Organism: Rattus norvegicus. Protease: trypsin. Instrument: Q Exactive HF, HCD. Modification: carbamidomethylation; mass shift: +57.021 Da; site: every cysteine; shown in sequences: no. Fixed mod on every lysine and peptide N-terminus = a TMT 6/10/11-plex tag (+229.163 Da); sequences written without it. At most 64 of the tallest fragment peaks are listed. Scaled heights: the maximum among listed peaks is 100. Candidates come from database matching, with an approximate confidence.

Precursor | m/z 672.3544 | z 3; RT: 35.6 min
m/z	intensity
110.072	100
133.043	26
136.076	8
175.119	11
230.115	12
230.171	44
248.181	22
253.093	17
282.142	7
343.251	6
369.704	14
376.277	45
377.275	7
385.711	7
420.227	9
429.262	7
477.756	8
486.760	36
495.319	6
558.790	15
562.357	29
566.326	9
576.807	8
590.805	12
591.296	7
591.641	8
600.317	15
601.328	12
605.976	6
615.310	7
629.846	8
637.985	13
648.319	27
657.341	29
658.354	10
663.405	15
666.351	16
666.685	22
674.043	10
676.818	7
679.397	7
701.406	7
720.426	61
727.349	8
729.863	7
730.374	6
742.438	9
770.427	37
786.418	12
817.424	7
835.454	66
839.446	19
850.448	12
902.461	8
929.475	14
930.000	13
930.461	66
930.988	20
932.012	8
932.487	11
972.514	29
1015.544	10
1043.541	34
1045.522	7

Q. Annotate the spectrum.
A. 376.277 y1 +K, 562.357 y2 +W, 663.405 y3 +T, 720.426 y4 +G, 835.454 y5 +D, 972.514 y6 +H, 486.760 y6²⁺, 600.317 b4, 657.341 b5 +G, 770.427 b6 +L, 930.461 b7 +C, 1043.541 b8 +I, 590.805 b9²⁺ +H, 648.319 b10²⁺ +D, 727.349 b12²⁺ +GT, 477.756 y6-H2O²⁺, 902.461 a7, 1015.544 a8, 666.351 prec-H2O³⁺, 666.685 prec-NH3³⁺, 253.093 int(HD), 110.072 Imm-H, 133.043 Imm-C(cam), 230.171 tag ion

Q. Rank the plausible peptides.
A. SGPEGLCIHDGTWK
Estimated confidence: 99%
Not ruled out: none

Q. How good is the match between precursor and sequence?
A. Since the calculated m/z is 672.3522, the error works out to +3.3 ppm.